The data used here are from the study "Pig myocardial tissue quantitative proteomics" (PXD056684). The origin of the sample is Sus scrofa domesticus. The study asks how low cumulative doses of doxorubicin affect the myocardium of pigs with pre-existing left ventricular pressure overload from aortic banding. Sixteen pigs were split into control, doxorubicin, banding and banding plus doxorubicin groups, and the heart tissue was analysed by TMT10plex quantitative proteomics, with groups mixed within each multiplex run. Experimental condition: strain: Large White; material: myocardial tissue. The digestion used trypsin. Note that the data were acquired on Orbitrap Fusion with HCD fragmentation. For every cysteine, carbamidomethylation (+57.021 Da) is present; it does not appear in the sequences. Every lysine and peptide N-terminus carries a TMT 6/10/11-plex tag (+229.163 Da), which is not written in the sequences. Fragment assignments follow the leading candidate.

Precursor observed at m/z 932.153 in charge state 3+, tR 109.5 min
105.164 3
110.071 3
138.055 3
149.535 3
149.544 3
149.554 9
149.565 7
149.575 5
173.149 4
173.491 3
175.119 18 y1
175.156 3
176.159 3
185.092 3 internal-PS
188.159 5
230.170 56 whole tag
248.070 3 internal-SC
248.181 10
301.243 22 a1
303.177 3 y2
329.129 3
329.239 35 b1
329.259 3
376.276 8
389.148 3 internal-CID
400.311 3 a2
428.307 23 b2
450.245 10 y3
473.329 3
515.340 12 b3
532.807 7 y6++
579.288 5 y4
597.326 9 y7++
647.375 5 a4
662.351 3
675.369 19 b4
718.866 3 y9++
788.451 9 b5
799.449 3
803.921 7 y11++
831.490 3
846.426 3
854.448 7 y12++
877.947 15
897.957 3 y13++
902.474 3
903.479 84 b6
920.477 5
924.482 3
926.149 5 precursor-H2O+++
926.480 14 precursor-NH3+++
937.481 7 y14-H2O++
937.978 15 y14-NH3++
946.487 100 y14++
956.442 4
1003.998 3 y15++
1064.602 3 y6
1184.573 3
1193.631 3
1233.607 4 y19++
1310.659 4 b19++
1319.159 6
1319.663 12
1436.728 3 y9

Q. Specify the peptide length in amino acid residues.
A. It contains 20 residues.

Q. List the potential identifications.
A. {"VVSCIDPSTGLNEEQKEFQR": "99%"}

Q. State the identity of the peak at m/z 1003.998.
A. What appears at m/z 1003.998 is y15++, namely the last 15 residues (DPSTGLNEEQKEFQR), charge 2+.

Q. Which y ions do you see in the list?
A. y1, y2, y3, y4, y6, y7, y9, y11, y12, y13, y14, y15 and y19.

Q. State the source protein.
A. Isobutyryl-CoA dehydrogenase, mitochondrial (ACAD8, A0A8D1AWR9), residues 31 to 50.

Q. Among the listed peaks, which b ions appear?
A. b1, b2, b3, b4, b5, b6 and b19.